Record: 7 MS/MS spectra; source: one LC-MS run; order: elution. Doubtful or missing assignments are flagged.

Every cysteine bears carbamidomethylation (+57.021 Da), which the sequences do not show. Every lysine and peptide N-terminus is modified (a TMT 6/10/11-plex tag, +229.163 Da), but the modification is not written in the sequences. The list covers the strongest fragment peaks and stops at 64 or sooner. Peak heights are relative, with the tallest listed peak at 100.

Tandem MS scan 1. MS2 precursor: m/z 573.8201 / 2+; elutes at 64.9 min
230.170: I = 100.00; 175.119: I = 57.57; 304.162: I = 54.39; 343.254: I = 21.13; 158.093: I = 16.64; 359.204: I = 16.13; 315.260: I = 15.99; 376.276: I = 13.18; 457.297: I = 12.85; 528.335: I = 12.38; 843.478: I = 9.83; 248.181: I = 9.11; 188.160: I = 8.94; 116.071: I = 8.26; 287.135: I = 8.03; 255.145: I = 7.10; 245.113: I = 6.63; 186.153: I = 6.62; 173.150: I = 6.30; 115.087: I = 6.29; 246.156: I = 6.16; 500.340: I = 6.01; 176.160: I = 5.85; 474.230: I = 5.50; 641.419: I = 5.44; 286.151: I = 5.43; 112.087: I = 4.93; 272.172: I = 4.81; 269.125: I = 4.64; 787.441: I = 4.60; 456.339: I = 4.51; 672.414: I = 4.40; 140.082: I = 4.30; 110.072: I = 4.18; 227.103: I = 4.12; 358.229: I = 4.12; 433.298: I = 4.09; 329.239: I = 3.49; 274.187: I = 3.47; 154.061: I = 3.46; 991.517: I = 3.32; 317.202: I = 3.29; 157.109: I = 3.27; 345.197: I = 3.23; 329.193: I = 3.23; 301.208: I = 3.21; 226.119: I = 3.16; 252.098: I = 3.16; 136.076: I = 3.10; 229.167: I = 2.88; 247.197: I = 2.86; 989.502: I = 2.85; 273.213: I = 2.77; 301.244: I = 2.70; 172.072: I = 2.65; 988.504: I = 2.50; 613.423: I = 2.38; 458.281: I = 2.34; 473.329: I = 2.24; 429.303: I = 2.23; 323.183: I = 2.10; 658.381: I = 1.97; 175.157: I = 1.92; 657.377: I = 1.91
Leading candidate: LNALSDER
Probability: 85%
Other contenders: other - 15%
PTMs: only the fixed ones | Calculated monoisotopic mass: 1145.6243 Da
Peak assignments: 230.170 tag ion, 175.119 y1, 304.162 y2, 343.254 b1, 158.093 y1-NH3, 315.260 a1, 457.297 b2, 528.335 b3, 843.478 b6, 287.135 y2-NH3, 500.340 a3, 641.419 b4, 286.151 y2-H2O, 112.087 imm. R-NH3, 157.109 y1-H2O, 613.423 a4, 429.303 a2

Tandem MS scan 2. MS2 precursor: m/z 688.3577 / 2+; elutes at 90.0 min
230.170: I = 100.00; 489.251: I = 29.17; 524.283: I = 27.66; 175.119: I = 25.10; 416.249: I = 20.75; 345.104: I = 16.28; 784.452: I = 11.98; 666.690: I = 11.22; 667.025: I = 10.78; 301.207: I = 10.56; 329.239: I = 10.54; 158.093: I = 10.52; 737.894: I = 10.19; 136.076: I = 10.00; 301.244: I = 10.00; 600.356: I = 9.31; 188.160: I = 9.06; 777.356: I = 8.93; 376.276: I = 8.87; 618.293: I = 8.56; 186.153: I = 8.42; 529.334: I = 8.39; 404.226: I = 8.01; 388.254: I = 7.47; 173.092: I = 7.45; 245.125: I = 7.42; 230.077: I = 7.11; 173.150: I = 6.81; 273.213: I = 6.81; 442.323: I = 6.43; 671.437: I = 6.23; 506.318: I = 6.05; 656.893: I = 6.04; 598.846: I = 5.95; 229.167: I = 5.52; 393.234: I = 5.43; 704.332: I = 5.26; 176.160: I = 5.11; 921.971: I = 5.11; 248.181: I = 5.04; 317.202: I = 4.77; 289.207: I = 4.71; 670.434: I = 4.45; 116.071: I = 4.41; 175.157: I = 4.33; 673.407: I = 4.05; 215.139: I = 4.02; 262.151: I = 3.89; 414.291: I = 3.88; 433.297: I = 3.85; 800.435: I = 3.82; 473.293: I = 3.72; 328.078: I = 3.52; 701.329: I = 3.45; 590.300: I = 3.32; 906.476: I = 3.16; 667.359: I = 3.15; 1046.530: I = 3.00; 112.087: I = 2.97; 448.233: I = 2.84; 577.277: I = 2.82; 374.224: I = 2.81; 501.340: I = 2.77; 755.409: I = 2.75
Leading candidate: no confident match

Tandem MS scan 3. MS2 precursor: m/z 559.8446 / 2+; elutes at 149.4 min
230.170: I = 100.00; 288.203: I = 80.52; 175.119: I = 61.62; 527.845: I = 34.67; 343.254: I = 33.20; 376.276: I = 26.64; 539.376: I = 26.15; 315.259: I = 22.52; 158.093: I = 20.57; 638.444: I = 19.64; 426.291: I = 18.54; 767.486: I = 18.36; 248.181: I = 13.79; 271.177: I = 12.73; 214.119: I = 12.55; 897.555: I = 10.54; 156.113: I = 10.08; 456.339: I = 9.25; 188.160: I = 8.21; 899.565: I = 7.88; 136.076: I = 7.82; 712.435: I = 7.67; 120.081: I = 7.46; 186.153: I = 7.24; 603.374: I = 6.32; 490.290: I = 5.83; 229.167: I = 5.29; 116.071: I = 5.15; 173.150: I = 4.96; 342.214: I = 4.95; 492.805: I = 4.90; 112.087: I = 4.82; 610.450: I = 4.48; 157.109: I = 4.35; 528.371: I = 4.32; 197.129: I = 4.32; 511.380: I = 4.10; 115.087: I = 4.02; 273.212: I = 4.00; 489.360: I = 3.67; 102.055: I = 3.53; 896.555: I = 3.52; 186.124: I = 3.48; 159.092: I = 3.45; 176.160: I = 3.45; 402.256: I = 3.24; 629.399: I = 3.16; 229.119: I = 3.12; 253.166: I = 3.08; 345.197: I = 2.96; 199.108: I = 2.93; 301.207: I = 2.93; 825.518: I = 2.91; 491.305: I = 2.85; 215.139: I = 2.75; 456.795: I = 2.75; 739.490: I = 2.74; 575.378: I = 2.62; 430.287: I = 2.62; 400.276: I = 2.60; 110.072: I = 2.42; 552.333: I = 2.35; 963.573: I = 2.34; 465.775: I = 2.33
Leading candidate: LM[Oxidation]LVELR
Probability: 65%
Other contenders: other - 35%
Peak assignments: 230.170 tag ion, 288.203 y2, 175.119 y1, 527.845 precursor-CH4SO++, 343.254 b1, 539.376 b3-CH4SO, 315.259 a1, 158.093 y1-NH3, 638.444 b4-CH4SO, 426.291 b2-CH4SO, 767.486 b5-CH4SO, 271.177 y2-NH3, 712.435 y6-CH4SO, 603.374 b3, 490.290 b2, 112.087 imm. R-NH3, 157.109 y1-H2O, 102.055 imm. E, 629.399 y5, 575.378 a3

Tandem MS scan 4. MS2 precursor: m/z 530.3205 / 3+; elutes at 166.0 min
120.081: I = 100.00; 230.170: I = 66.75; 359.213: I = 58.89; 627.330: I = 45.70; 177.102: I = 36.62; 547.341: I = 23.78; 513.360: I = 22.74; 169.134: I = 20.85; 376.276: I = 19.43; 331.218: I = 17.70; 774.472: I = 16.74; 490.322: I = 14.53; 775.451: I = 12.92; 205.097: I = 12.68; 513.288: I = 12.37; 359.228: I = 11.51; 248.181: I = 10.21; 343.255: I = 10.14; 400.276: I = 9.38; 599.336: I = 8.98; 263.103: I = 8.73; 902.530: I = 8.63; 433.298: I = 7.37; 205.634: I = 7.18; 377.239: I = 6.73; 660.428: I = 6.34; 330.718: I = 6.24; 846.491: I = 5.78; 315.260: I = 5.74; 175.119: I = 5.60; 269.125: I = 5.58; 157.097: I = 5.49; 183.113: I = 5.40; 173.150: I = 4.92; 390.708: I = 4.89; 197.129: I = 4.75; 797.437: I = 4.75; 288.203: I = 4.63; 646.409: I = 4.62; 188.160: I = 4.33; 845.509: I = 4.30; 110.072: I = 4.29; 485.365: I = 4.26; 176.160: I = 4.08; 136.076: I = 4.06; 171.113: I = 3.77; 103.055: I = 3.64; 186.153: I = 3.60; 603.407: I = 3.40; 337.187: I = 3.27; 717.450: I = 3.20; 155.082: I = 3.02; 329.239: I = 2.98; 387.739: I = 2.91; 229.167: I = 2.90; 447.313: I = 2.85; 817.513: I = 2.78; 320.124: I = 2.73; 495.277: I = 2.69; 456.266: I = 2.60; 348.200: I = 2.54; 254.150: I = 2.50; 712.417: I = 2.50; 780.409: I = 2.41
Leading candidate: FILGDAPVGGGK
Probability: 99%
Other contenders: none close
PTMs: only the fixed ones | Calculated monoisotopic mass: 1587.9390 Da
Peak assignments: 120.081 imm. F, 230.170 tag ion, 547.341 y4, 376.276 y1, 490.322 b2, 775.451 b5, 433.298 y2, 377.239 b1, 660.428 b4, 846.491 b6, 646.409 y5, 603.407 b3, 456.266 y8-H2O++, 254.150 int(PVG)

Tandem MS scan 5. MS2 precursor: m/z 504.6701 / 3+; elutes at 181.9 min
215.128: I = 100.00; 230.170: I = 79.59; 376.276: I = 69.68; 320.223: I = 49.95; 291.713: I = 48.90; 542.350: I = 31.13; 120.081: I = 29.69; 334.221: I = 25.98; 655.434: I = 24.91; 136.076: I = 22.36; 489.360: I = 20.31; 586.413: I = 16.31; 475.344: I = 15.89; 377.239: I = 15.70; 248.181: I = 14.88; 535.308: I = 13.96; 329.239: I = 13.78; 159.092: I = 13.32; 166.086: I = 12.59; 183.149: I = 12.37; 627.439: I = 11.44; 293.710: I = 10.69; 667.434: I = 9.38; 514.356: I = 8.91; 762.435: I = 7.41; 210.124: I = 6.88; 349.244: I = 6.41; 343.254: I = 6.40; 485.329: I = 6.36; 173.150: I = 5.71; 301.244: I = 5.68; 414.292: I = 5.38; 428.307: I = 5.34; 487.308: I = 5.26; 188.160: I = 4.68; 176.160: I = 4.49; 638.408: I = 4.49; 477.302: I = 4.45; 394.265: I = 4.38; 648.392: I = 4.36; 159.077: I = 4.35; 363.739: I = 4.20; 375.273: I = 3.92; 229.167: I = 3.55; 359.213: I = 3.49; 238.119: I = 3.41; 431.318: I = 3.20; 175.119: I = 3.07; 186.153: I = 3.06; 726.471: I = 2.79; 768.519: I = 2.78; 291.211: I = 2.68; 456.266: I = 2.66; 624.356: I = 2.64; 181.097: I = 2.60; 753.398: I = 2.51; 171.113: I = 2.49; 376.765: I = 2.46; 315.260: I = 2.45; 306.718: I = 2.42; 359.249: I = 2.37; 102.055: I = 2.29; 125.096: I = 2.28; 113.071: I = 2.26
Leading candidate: VVGGLLGTPLK
Probability: 99%
Other contenders: none close
PTMs: only the fixed ones | Calculated monoisotopic mass: 1510.9852 Da | Taxon: Emiliania huxleyi
Peak assignments: 230.170 tag ion, 376.276 y1, 542.350 b4, 655.434 b5, 489.360 y2, 586.413 y3, 329.239 b1, 627.439 a5, 293.710 y3++, 514.356 a4, 485.329 b3, 301.244 a1, 428.307 b2, 363.739 y5-H2O++, 726.471 y5-H2O, 768.519 b6, 359.249 y1-NH3
Apparently also in the isolation window: FTGINLYVK/3 at m/z 504.98, with 475.344 y2, 535.308 b3, 638.408 y3, 648.392 b4, 762.435 b5

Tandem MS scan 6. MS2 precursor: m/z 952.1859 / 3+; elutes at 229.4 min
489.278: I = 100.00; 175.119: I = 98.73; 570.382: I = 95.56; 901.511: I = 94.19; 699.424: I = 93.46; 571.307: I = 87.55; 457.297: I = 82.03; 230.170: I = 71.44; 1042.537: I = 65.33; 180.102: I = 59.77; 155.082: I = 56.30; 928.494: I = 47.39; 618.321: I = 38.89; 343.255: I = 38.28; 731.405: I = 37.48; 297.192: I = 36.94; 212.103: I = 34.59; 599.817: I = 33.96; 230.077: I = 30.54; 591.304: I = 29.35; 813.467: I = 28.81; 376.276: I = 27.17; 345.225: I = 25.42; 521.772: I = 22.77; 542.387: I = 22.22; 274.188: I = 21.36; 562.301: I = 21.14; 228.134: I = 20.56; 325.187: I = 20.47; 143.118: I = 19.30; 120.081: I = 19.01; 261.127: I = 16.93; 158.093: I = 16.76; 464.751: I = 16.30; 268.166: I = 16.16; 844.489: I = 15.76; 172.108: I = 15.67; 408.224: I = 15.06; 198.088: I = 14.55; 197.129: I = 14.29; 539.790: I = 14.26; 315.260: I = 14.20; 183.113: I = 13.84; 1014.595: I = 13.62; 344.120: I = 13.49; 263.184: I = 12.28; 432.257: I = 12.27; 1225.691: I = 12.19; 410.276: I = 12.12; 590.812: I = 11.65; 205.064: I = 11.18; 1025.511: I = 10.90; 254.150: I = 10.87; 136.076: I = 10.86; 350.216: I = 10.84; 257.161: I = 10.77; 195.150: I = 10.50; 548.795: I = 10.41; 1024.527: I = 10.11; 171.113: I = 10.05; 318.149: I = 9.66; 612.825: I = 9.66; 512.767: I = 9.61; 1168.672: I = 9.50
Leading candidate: unidentified

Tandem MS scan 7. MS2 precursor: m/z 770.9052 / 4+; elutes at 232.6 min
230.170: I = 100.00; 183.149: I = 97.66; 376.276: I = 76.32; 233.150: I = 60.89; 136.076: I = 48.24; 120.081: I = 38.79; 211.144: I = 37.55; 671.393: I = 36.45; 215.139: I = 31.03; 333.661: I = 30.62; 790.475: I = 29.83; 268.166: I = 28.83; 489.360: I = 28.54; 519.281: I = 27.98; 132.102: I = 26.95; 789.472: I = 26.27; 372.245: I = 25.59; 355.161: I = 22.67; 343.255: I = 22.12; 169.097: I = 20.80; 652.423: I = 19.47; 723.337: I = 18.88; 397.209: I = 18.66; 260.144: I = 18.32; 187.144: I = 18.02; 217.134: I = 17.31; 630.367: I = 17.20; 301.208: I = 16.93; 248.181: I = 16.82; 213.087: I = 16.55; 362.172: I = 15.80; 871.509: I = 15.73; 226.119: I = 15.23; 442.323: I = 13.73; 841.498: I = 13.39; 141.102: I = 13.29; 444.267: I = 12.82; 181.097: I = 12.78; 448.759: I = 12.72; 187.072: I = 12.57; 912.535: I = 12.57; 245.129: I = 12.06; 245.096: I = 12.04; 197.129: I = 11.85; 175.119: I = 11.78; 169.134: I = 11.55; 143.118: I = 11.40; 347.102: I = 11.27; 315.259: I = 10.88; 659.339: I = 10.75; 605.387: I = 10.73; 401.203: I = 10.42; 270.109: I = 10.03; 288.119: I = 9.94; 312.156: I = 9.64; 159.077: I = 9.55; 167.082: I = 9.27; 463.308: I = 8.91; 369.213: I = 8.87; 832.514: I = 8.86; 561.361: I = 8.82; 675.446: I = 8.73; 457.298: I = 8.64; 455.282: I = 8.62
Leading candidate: QVVDVAACDALDTAIENVAPM[Oxidation]YLK
Probability: 90%
Other contenders: none close
PTMs: oxidation on M21 | Calculated monoisotopic mass: 3079.5976 Da | Taxon: Emiliania huxleyi
Peak assignments: 230.170 tag ion, 376.276 y1, 136.076 imm. Y, 671.393 b4, 489.360 y2, 652.423 y3, 841.498 b6, 448.759 y5++, 912.535 b7, 832.514 y5-CH4SO, 457.298 b2

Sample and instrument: Organism of origin: Emiliania huxleyi. Proteins were subjected to digestion with trypsin. Spectra from Q Exactive HF, fragmentation method HCD.